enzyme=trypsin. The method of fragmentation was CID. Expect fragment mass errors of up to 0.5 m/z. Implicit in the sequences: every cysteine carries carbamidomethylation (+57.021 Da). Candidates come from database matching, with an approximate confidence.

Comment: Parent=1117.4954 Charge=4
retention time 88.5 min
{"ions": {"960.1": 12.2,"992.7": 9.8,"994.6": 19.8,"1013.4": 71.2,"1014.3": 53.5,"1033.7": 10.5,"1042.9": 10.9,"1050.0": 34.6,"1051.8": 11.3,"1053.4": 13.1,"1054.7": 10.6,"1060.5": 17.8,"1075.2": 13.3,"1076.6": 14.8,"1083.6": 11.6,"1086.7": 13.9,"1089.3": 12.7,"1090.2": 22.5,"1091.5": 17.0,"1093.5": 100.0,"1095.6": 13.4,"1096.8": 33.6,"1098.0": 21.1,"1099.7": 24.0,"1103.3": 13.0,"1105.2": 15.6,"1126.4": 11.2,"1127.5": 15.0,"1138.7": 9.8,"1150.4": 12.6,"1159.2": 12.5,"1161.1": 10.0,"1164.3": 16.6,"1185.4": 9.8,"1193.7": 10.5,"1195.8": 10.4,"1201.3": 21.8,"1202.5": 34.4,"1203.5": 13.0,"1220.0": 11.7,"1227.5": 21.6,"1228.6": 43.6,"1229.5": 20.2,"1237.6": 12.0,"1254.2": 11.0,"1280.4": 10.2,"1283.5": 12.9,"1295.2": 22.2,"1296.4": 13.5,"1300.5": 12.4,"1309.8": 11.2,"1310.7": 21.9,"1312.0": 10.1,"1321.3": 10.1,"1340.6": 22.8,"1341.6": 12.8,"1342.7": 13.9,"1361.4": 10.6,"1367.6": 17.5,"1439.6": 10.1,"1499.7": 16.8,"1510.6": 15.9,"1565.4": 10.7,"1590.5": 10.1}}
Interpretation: no confident match
Observed mass: 4465.952 Da